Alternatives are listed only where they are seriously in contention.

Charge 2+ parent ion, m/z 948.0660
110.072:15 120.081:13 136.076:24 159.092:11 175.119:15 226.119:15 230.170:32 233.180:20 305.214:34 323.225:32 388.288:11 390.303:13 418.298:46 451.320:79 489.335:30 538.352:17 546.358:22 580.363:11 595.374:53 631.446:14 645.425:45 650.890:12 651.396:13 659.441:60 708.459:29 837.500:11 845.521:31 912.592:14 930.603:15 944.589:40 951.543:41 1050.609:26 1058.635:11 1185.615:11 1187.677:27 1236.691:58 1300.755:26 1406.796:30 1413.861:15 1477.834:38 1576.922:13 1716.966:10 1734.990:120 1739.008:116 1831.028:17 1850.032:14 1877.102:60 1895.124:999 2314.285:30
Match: (tmtpro)-LAGIWVNELGSK(tmtpro)
Match confidence: very high
Lower-ranked matches: none
Modifications: a TMTpro tag on the N-terminus and a TMTpro tag on K12
Molecular formula: C75[13C]14H145N17[15N]4O23
Calculated mass: 1894.1173 Da
Error: +0.1 ppm
Explained intensity: 72%
Bond coverage: 11 of 11
Order not fixed by the main ion series: none
Assigned peaks:
imm W 159.092
cleaved tag 305.214
a1 390.303
b1 418.298
y1 451.320
b2 489.335
y2 538.352
b3 546.358
y3 595.374
a4 631.446
b4 659.441
y4 708.459
y5 837.500
b5 845.521
b6 944.589
y6 951.543
y7 1050.609
b7 1058.635
b8 1187.677
y8 1236.691
b9 1300.755
y10 1406.796
y11 1477.834
precursor 1895.124

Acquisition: The sample was taken from Python bivittatus. Experimental condition: material: heart ventricle tissue; mixed: pooled feeding timepoints (TMT multiplex). Digested with trypsin. Mass spectrometer used: Q Exactive HF-X. Fragments with a clear isotope pattern were recalculated as singly charged ions.